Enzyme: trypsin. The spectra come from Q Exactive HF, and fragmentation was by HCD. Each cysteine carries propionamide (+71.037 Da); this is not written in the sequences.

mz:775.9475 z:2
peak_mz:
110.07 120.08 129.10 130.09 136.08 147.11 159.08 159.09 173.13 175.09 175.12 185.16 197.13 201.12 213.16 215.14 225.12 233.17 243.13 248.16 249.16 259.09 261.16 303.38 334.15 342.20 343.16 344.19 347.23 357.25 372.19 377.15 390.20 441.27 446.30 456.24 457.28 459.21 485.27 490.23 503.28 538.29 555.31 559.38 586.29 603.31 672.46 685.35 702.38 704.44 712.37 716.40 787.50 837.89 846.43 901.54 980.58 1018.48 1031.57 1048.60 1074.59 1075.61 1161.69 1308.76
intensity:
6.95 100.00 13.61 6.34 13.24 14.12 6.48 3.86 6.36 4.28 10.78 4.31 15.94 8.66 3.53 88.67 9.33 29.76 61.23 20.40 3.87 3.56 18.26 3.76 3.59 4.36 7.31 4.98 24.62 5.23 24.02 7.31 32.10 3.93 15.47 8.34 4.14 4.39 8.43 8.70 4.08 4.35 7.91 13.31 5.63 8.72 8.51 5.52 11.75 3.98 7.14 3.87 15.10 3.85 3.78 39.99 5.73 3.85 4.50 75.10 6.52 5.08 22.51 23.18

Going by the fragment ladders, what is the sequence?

Taking the precursor at m/z 775.9475 with its charge of 2+, we get a neutral mass of 1549.880 Da.

Reading from the C-terminal end, the y series starts at water plus a proton (19.018):
y1 147.11: +128.09 = K
y2 248.16: +101.05 = T
y3 347.23: +99.07 = V
y4 446.30: +99.07 = V
y5 559.38: +113.08 = L/I
y6 672.46: +113.08 = L/I
y7 787.50: +115.04 = D
y8 901.54: +114.04 = N
y9 1048.60: +147.06 = F
y10 1161.69: +113.09 = L/I
y11 1308.76: +147.07 = F
Step from the final y ion to the whole peptide (MH+): 242.13 = possibly E + L/I, or K + N

In the b series, reading runs from the N-terminus and begins at a proton (1.007):
b2 243.13: +242.12 = possibly E + L/I, or K + N
b3 390.20: +147.07 = F
b4 503.28: +113.08 = L/I

What the steps support is {242.12}FLFNDLLVVTK; they leave the rest open. I and L are not distinguished.

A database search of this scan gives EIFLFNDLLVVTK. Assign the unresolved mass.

242.12 = EI (calculated 242.127)
Its calculated mass is 1549.876 Da, and the precursor gives 1549.880.

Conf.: 0.99
Peaks accounted for: 120.08: imm. F, 215.14: a_2, 1048.60: y_9, 243.13: b_2, 901.54: y_8, 390.20: b_3, 233.17: IF-CO internal, 347.23: y_3, 372.19: b_3-H2O, 1308.76: y_11, 1161.69: y_10, 248.16: y_2, 261.16: IF internal, 446.30: y_4, 787.50: y_7, 147.11: y_1, 129.10: y_1-H2O, 559.38: y_5, 225.12: b_2-H2O, 490.23: LFND internal, 201.12: VT internal, 672.46: y_6, 485.27: b_4-H2O, 456.24: NDLL internal, 343.16: NDL internal, 377.15: FND internal, 173.13: VT-CO internal, 130.09: y_1-NH3, 1031.57: y_9-NH3, 342.20: DLL internal, 185.16: LV-CO internal, 503.28: b_4, 441.27: DLLV internal, 213.16: LV internal